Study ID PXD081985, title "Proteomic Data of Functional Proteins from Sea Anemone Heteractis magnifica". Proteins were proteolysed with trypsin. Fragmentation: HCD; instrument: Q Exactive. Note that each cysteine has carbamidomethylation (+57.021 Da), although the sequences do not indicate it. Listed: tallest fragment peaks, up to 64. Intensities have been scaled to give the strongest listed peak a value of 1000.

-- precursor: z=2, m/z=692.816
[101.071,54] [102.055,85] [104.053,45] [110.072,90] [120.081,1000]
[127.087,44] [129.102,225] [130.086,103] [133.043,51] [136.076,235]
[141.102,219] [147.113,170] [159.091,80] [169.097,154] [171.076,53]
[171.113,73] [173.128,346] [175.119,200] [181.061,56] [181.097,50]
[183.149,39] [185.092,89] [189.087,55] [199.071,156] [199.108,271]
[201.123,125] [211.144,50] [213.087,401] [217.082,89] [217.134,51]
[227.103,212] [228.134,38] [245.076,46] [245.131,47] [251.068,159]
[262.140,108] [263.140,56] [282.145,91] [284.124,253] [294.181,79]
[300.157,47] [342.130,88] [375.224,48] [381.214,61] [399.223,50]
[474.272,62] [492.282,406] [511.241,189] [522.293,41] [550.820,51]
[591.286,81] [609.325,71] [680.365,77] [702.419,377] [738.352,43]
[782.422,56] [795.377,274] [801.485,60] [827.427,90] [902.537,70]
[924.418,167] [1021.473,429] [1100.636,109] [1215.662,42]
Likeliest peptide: ESFPEGFTWER (0.99)
Mods: none
Share of listed intensity explained: 36%
Precursor neutral mass: 1383.617 Da
Assignments:
a1: 102.055
Imm-F: 120.081
Imm-W: 159.091
y1: 175.119
a2: 189.087
b2-H2O: 199.071
b2: 217.082
PEG internal: 284.124
y8++: 511.241
y4: 591.286
y5: 738.352
y6: 795.377
y7: 924.418
y8: 1021.473